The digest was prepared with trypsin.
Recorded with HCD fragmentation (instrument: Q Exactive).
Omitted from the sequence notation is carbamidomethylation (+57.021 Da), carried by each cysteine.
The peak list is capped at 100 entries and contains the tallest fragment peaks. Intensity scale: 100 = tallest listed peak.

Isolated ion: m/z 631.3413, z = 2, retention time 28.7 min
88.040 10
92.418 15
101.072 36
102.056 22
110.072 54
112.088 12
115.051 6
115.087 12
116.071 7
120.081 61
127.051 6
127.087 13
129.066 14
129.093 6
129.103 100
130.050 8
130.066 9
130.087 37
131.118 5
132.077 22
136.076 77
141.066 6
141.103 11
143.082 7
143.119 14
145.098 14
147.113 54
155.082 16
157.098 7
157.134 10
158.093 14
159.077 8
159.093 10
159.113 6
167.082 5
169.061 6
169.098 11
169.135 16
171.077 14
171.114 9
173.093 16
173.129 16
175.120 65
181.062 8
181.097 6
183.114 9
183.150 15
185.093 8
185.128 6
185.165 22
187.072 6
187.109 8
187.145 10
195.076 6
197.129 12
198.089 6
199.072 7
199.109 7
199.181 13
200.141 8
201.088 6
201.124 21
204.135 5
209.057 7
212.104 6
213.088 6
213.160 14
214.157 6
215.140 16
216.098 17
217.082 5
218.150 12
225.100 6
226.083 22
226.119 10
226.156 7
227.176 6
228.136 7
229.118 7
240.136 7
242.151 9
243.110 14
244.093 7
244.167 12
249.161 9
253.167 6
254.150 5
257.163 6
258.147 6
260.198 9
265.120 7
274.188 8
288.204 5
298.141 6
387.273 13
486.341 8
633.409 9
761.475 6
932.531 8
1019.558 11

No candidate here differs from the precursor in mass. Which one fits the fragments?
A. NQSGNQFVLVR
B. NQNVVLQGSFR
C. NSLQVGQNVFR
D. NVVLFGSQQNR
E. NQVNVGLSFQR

The peptide is NQSGNQFVLVR (A).

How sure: 0.99
Fragment ions: 175.120 [y1] | 120.081 [imm F] | 101.072 [imm Q] | 226.083 [b2-NH3] | 243.110 [b2] | 158.093 [y1-NH3] | 387.273 [y3] | 112.088 [imm R-NH3] | 1019.558 [y9] | 633.409 [y5] | 274.188 [y2] | 932.531 [y8] | 486.341 [y4] | 225.100 [b2-H2O] | 761.475 [y6] | 257.163 [y2-NH3]